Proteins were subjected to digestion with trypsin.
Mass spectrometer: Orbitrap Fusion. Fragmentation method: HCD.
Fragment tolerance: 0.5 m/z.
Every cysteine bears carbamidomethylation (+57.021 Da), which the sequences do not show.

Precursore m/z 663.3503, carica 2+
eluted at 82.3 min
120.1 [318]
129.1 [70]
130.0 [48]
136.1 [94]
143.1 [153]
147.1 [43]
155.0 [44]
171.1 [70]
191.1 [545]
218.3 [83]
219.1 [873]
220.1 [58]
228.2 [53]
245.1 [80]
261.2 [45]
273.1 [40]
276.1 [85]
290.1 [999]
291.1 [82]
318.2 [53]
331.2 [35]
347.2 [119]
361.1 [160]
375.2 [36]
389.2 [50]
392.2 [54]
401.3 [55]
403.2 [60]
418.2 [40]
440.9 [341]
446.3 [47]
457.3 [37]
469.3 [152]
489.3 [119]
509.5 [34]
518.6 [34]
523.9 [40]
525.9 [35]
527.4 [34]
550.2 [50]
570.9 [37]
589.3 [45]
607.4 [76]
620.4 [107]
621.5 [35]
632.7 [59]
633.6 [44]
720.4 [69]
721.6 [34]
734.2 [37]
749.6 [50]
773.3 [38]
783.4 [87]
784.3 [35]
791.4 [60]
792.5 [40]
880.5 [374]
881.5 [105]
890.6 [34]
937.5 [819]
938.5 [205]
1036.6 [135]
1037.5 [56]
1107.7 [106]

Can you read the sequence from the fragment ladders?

At charge 2+, a precursor m/z of 663.3503 gives a neutral mass of 1324.686 Da.

y series read C-terminus first; origin at water plus a proton (19.018):
y1 147.1: +128.1 = K/Q
y2 218.3: +71.2 = A
y3 331.2: +112.9 = L/I
y5 489.3: +158.1 = a gap, perhaps A + S, or G + T
y6 620.4: +131.1 = M
y7 783.4: +163.0 = Y
y8 880.5: +97.1 = P
y9 937.5: +57.0 = G
y10 1036.6: +99.1 = V
y11 1107.7: +71.1 = A
Gap between the last y ion and the whole peptide (MH+): 218.0 = a gap, perhaps A + F, or A + M(+15.99), or M + S

b ions, from the N-terminus, starting at a proton (1.007):
b2 219.1: +218.1 = a gap, perhaps A + F, or A + M(+15.99), or M + S
b3 290.1: +71.0 = A
b4 389.2: +99.1 = V
b5 446.3: +57.1 = G

That gives [218.1]AVGPYM[158.1]LA(K/Q); these steps do not settle the rest. Any L could be I.

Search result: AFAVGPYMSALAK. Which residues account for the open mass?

- AF: calculated 218.106, observed 218.1
- SA: calculated 158.069, observed 158.1
Whole peptide: calculated 1324.685 Da, measured 1324.686.

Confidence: 0.98
Matched peaks:
  120.1 immonium F
  129.1 y1-H2O
  136.1 immonium Y
  147.1 y1
  191.1 a2
  218.3 y2
  219.1 b2
  273.1 b3-NH3
  290.1 b3
  331.2 y3
  361.1 a4
  389.2 b4
  392.2 y7 2+
  418.2 a5
  440.9 y8 2+
  446.3 b5
  469.3 y9 2+
  489.3 y5
  620.4 y6
  621.5 y6 iso1
  783.4 y7
  784.3 y7 iso1
  880.5 y8
  881.5 y8 iso1
  937.5 y9
  938.5 y9 iso1
  1036.6 y10
  1037.5 y10 iso1
  1107.7 y11